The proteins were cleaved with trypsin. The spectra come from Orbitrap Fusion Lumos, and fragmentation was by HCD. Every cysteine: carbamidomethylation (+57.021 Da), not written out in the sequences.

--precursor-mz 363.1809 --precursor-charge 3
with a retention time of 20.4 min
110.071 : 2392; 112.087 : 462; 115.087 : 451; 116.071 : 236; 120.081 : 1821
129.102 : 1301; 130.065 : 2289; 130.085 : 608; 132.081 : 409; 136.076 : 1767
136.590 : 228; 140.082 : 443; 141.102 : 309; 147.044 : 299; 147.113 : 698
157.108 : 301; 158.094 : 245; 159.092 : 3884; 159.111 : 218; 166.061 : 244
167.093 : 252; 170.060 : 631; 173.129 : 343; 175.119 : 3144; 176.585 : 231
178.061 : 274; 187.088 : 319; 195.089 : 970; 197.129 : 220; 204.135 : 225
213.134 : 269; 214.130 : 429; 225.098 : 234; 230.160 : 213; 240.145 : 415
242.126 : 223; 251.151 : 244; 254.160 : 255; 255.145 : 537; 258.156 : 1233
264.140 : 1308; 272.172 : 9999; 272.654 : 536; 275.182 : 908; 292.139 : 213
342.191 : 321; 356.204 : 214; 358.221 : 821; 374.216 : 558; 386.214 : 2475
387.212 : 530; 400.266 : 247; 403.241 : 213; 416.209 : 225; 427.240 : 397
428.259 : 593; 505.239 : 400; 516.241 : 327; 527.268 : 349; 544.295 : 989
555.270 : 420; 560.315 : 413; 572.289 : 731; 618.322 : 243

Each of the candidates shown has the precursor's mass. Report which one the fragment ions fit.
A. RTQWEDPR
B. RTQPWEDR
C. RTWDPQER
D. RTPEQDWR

(A)
Matches among the b and y ions: 7 for A, 3 for B, 2 for C and 2 for D.

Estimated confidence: 0.99
Assigned peaks: 272.172 is y2+, 159.092 is W immonium, 175.119 is y1+, 386.214 is b3+, 258.156 is b2+, 544.295 is a4+, 358.221 is a3+, 572.289 is b4+, 255.145 is y2-NH3+, 112.087 is R-NH3 immonium, 555.270 is b4-NH3+, 240.145 is b2-H2O+, 516.241 is y4+, 157.108 is y1-H2O+, 254.160 is y2-H2O+, 158.094 is y1-NH3+, 136.590 is y2++, 230.160 is a2+